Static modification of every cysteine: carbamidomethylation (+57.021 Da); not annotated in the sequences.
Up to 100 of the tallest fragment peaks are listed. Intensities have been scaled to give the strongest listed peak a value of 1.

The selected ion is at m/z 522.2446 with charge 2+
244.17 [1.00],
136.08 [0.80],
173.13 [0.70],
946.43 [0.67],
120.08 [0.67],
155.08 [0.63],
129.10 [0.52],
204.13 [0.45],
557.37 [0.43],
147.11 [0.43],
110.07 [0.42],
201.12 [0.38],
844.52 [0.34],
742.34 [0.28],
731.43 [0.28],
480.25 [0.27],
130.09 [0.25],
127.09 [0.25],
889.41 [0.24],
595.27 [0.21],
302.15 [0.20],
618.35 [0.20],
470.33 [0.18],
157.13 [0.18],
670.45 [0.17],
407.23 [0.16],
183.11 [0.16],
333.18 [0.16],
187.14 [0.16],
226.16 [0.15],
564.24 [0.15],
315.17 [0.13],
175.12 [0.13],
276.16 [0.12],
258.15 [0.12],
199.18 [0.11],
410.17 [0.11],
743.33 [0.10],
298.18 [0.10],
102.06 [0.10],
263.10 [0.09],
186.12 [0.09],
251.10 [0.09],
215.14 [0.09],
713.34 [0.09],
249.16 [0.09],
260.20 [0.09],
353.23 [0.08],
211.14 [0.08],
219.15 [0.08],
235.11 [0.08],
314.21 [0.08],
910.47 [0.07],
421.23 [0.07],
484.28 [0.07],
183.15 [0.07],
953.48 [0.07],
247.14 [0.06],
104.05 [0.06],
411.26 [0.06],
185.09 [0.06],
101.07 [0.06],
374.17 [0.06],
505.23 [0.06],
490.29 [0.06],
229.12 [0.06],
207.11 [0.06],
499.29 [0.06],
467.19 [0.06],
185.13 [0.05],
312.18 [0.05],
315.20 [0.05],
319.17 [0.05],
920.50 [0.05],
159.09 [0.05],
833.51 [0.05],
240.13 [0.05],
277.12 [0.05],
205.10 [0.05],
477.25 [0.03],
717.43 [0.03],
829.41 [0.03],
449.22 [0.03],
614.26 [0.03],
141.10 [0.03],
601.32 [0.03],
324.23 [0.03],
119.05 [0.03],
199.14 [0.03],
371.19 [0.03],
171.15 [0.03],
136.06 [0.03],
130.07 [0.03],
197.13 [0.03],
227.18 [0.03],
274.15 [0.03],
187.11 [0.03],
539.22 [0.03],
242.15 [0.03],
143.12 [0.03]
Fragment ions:
ion	m/z
y(8)	946.43
imm F	120.08
b(2)	155.08
y(1)-H2O	129.10
y(2)	204.13
y(1)	147.11
y(6)	742.34
y(4)	480.25
y(1)-NH3	130.09
a(2)	127.09
y(7)	889.41
y(5)	595.27
b(3)	302.15
y(3)	333.18
b(5)	564.24
y(3)-H2O	315.17
int FFD	410.17
imm E	102.06
y(2)-H2O	186.12
a(4)	421.23
int GFFD	467.19
b(4)	449.22
a(3)	274.15
y(2)-NH3	187.11
int FDFE	539.22
Top hit: PGFFDFEGK (almost certain, 99%)
Molecular formula: C51H66N10O14
Calculated mass: 1042.4760 Da
Error: -1.3 ppm
Intensity explained: 39%
Bonds covered: 8 of 8
From protein: Acyl-CoA-binding domain-containing protein 6 (ACBD6, E1C483)
Location: 71-79
Precursor neutral mass: 1042.475 Da

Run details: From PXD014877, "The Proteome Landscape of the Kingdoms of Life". Sample conditions: organism: Gallus gallus; fraction: high-pH fraction 7. The proteins were cleaved with trypsin. MS instrument: Q Exactive | fragmentation: HCD.